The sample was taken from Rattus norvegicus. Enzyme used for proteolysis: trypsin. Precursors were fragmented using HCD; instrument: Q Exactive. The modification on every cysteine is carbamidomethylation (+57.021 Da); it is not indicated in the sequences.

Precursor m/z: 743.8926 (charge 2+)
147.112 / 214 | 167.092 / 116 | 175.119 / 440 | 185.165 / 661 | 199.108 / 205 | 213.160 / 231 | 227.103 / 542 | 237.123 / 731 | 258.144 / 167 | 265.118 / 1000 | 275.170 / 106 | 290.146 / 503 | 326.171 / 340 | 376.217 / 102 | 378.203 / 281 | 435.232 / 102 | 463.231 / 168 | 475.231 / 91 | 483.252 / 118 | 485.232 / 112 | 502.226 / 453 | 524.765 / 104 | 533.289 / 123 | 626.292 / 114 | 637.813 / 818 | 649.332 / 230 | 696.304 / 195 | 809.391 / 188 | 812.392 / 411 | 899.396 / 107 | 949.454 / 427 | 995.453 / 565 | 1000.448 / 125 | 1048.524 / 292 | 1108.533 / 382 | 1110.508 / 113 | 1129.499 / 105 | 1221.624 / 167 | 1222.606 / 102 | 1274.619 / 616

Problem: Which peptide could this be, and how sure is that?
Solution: VLPEVHYCLTQK
Estimated confidence: 0.99
Alternative assignments: none

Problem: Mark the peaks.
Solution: 637.813 = y10^2, 185.165 = a2, 1274.619 = y10, 949.454 = y7, 812.392 = y6, 326.171 = int PEV, 1048.524 = y8, 213.160 = b2, 649.332 = y5, 147.112 = y1, 463.231 = int PEVH, 258.144 = y2-NH3, 626.292 = int PEVHY, 275.170 = y2, 524.765 = y8^2, 376.217 = y3, 475.231 = y7^2

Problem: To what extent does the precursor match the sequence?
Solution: Error +3.8 ppm vs. calculated m/z 743.8898.

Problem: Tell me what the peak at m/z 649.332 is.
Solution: m/z 649.332 is identified as y5, representing the last 5 residues (CLTQK), charge 1+.

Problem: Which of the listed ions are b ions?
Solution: b2.

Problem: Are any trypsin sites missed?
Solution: No.